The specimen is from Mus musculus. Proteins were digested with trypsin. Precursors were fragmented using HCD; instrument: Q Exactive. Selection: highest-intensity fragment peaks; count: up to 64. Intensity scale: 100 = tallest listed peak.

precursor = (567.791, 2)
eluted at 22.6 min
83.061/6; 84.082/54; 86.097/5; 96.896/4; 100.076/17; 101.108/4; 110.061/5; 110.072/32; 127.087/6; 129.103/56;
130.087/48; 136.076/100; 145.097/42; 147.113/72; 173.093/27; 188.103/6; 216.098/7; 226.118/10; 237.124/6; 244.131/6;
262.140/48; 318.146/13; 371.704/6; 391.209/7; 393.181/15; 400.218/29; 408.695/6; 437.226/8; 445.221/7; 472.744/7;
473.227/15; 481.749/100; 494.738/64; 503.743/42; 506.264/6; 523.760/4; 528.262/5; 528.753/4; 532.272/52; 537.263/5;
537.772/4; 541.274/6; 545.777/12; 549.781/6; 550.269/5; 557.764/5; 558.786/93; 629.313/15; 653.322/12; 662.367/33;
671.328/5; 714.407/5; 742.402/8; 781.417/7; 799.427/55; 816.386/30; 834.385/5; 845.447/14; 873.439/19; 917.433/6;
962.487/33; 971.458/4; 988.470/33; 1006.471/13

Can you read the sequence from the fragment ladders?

For precursor m/z 567.791 and charge 2+: neutral mass 1133.567 Da.

y ladder, read from the C-terminal end, beginning with water plus a proton (19.018):
y1 147.113: +128.095 = K
y2 262.140: +115.027 = D
y3 393.181: +131.041 = M
y4 506.264: +113.083 = L/I
y5 662.367: +156.103 = R
y6 799.427: +137.060 = H
y7 962.487: +163.060 = Y
Intact peptide (MH+) less the final y ion: 172.09 = a gap (could be A + T, in either order)

Reading from the N-terminal end, the b series starts at a proton (1.007):
b2 173.093: +172.086 = a gap (could be A + T, in either order)
b 629.313: +456.220 = an unread stretch
b 742.402: +113.089 = L/I
b 873.439: +131.037 = M
b 988.470: +115.031 = D
Subtracting water and the last b ion from MH+: 128.09 = K

Partial sequence: [gap 172.086]YHRLMDK. I and L are not distinguished.

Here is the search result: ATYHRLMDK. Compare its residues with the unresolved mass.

172.086 = AT (calculated 172.085)
The peptide's calculated mass is 1133.565 Da.

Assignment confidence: near certain, 99%
Interpreted peaks: {"y1": 147.113, "y2": 262.140, "y3": 393.181, "y4": 506.264, "y5": 662.367, "y6": 799.427, "y6 2+": 400.218, "y7": 962.487, "y7 2+": 481.749, "y8 2+": 532.272, "b2": 173.093, "b5": 629.313, "b6": 742.402, "b6 2+": 371.704, "b7": 873.439, "b7 2+": 437.226, "b8": 988.470, "b8 2+": 494.738, "y1-H2O": 129.103, "y1-NH3": 130.087, "y2-H2O": 244.131, "y6-H2O": 781.417, "y6-H2O 2+": 391.209, "y7-H2O 2+": 472.744, "y8-NH3 2+": 523.760, "b3-H2O": 318.146, "a2": 145.097, "a6": 714.407, "a7": 845.447, "precursor-H2O 2+": 558.786, "K-NH3 immonium": 84.082, "L/I immonium": 86.097, "K immonium": 101.108, "H immonium": 110.072, "Y immonium": 136.076}